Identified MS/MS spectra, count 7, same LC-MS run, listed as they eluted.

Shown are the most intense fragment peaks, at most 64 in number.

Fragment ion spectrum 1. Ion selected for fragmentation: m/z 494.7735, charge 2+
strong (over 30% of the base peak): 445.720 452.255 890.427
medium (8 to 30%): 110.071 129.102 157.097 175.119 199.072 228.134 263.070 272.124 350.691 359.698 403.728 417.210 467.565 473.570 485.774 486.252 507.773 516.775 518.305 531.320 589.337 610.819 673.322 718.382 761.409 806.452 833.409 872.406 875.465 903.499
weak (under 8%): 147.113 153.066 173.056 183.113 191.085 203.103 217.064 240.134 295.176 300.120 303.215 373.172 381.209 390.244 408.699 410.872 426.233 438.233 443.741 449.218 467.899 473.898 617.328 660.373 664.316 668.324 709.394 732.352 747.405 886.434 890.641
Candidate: LNTEDIKR
Probability: 99%
Peak assignments: y1 = 175.119; b2 = 228.134; y2 = 303.215; y6²⁺ = 381.209; y7²⁺ = 438.233; p-H2O²⁺ = 485.774; p-NH3²⁺ = 486.252; y4 = 531.320; y5 = 660.373; b6-H2O = 668.324; y6 = 761.409; y7 = 875.465
Probable co-eluting peptide: VGTDIQDNK, 2+, precursor 495.25. Ions: y1 = 147.113; b2 = 157.097; b4 = 373.172; y5 = 617.328; y6 = 732.352; y8 = 890.427

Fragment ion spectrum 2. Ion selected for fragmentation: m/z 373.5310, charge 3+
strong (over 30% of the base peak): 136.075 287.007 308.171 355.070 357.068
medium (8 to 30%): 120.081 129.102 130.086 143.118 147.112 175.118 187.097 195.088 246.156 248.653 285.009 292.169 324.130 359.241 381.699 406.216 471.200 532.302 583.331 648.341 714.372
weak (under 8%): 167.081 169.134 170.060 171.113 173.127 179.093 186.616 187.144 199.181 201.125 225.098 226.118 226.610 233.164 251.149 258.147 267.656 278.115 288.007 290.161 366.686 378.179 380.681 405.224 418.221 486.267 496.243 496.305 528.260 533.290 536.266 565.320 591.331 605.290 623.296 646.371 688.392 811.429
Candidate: HGIPMSHIAR
Probability: 90%
Peak assignments: y1 = 175.118; b2 = 195.088; y2 = 246.156; y4²⁺ = 248.653; b3-H2O = 290.161; y5²⁺ = 292.169; b3 = 308.171; y3 = 359.241; b7²⁺ = 380.681; b4 = 405.224; y7²⁺ = 406.216; b5 = 536.266; y5-H2O = 565.320; y5 = 583.331; b6-H2O = 605.290; b6 = 623.296; y6 = 714.372; y7 = 811.429

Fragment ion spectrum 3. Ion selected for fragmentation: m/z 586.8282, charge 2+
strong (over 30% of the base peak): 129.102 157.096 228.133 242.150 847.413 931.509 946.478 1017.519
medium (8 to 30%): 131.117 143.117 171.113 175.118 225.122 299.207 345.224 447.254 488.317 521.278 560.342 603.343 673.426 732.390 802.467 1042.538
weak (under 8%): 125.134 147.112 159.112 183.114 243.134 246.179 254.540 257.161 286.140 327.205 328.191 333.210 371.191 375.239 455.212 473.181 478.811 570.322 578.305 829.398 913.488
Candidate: LQEEIINSVK
Probability: 99%
Peak assignments: y1-H2O = 129.102; y1 = 147.112; b2-NH3 = 225.122; b2 = 242.150; y2 = 246.179; y3 = 333.210; b3 = 371.191; y4 = 447.254; y9-H2O²⁺ = 521.278; y5 = 560.342; y6 = 673.426; y7 = 802.467; y8-H2O = 913.488; y8 = 931.509; y9-NH3 = 1042.538
Probable co-eluting peptide: GVAVDEDIVTR, 2+, precursor 587.31. Ions: b2 = 157.096; y1 = 175.118; b3 = 228.133; y4 = 488.317; y5 = 603.343; y6 = 732.390; y7 = 847.413; y8 = 946.478; y9 = 1017.519

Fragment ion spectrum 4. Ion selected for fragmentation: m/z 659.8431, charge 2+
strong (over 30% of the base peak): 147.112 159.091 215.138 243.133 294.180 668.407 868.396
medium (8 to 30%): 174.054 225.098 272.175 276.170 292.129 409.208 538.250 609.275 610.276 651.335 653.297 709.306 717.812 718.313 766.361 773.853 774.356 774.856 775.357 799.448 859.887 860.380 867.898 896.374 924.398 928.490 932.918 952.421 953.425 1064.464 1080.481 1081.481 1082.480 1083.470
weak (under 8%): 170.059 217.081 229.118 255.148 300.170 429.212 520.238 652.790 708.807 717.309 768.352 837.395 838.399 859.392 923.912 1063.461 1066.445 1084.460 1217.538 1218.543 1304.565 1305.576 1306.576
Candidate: SGFVEMPSPVIR
Probability: 90%
Peak assignments: b3 = 292.129; b5 = 520.238; p-NH3²⁺ = 651.335; y6 = 668.407; y7 = 799.448; y8 = 928.490
Probable co-eluting peptide: IEWLESHQDADIEDFK, 3+, precursor 658.97. Ions: y1 = 147.112; b2 = 243.133; y2 = 294.180; y3 = 409.208; b3 = 429.212; y4 = 538.250; y6 = 766.361; y7 = 837.395; y8 = 952.421; y9 = 1080.481; y10 = 1217.538; y11 = 1304.565

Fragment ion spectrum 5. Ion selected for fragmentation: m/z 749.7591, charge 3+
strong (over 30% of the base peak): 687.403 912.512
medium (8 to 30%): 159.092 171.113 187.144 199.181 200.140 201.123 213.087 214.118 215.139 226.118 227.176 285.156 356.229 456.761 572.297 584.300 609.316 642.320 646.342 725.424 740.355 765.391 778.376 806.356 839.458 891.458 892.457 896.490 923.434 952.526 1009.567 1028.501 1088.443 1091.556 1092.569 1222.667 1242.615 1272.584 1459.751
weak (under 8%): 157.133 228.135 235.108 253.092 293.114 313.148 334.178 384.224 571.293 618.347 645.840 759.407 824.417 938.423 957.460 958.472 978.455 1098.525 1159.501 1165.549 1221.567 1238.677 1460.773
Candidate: VANVPNTSLLVNIPQPTAASLK
Probability: 90%
Peak assignments: b2 = 171.113; y4-NH3²⁺ = 201.123; b3 = 285.156; internal PNT = 313.148; a4 = 356.229; b4 = 384.224; y9²⁺ = 456.761; y7 = 687.403; b8-H2O = 765.391; b9 = 896.490; y9 = 912.512; b10 = 1009.567; b12 = 1222.667
Probable co-eluting peptide: GLDWVKEEAPDILC[+57.0215]LQETK, 3+, precursor 748.71. Ions: y5 = 618.347; y6 = 778.376; y7 = 891.458; b9 = 1028.501

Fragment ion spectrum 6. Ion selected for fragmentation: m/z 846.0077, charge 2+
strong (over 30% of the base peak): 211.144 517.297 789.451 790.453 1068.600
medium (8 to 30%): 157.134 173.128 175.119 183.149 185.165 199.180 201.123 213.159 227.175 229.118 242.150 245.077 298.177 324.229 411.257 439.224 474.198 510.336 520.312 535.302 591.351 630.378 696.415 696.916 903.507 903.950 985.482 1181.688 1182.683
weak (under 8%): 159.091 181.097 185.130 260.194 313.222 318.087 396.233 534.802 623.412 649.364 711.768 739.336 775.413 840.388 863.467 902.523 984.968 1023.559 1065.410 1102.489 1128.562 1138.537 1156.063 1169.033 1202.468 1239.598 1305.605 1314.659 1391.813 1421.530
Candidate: VLSPILPNNILPTTAK
Probability: 90%
Peak assignments: a2 = 185.165; y2-NH3 = 201.123; b2 = 213.159; internal LSP = 298.177; internal PIL = 324.229; internal LSPI = 411.257; b5 = 510.336; y5 = 517.297; y10²⁺ = 534.802; y11²⁺ = 591.351; b6 = 623.412; y6 = 630.378; internal PILPNN = 649.364; y13²⁺ = 696.415; y13²⁺ 13C = 696.916; y10 = 1068.600; y11 = 1181.688; y11 13C = 1182.683; y13 = 1391.813

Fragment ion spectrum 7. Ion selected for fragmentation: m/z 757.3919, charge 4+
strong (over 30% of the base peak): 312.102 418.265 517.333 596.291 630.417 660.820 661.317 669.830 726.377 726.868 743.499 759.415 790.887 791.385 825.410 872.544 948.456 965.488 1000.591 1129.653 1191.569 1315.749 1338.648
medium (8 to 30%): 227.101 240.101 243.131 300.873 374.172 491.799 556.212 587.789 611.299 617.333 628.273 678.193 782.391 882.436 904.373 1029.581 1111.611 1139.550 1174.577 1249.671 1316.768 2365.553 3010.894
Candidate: QFAPIHAEAPEFIEMSVEQEILVTGIK
Probability: 99%
Peak assignments: internal PE = 227.101; internal IE = 243.131; internal PEF = 374.172; y4 = 418.265; y9-H2O²⁺ = 491.799; y5 = 517.333; b11-NH3²⁺ = 587.789; b11²⁺ = 596.291; y6 = 630.417; b12-H2O²⁺ = 660.820; b12-NH3²⁺ = 661.317; b12²⁺ = 669.830; b13²⁺ = 726.377; y7 = 743.499; b14²⁺ = 790.887; b14²⁺ 13C = 791.385; y8 = 872.544; b9-NH3 = 948.456; b9 = 965.488; y9 = 1000.591; y10 = 1129.653; b11 = 1191.569; y12 = 1315.749; b12 = 1338.648

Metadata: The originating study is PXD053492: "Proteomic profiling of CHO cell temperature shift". The analysed material came from Cricetulus griseus. Sample details: strain: CHO-K1 (monoclonal antibody producing); material: cells; medium: SFM-II; treatment: 37 °C (no shift). Peptides were produced with trypsin as the protease. MS/MS on Orbitrap Eclipse, fragmentation by HCD.